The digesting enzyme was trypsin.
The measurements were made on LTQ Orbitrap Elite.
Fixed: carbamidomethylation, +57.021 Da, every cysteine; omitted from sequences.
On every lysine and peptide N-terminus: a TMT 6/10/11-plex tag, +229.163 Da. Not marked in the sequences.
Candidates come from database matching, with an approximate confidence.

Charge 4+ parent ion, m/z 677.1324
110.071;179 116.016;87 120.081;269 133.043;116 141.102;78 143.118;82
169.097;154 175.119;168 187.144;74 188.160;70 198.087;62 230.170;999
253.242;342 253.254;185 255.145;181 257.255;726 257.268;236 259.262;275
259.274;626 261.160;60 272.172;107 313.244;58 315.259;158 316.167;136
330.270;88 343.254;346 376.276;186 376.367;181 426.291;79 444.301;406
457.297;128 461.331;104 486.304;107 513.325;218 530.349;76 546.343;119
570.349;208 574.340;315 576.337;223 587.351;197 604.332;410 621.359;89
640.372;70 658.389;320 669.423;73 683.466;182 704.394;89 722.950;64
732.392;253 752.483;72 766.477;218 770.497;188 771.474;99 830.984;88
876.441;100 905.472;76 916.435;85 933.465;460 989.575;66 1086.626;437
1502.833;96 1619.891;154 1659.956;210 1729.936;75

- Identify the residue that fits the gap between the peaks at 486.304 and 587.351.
  The peaks are 101.047 apart, matching threonine (T) with residue mass 101.048.

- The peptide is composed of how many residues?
  21 residues.

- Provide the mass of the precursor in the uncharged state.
  Evaluating 4 × (m/z − 1.00728) gives 2704.500 Da.

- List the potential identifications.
  #1 ITCQSGGISEKPAFLATLTPR	99%

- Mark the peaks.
  * 120.081 = imm(F)
* 133.043 = imm(C(cam))
* 175.119 = y1
* 230.170 = cleaved tag
* 255.145 = y2-NH3
* 272.172 = y2
* 315.259 = a1
* 316.167 = int PAF
* 343.254 = b1
* 426.291 = b2-H2O
* 444.301 = b2
* 486.304 = y4
* 574.340 = int SEK
* 576.337 = a3
* 587.351 = y5
* 604.332 = b3
* 640.372 = y6-H2O
* 658.389 = y6
* 704.394 = a4
* 732.392 = b4
* 771.474 = y7
* 876.441 = b6
* 905.472 = a7
* 916.435 = b7-NH3
* 933.465 = b7
* 989.575 = y9
* 1086.626 = y10
* 1619.891 = b11
* 1659.956 = y13
Looks chimeric with: INLLSFTGSTPVGHK (3+), giving y1 376.276, b2 457.297, y4 669.423, b4 683.466, y5 766.477, b5 770.497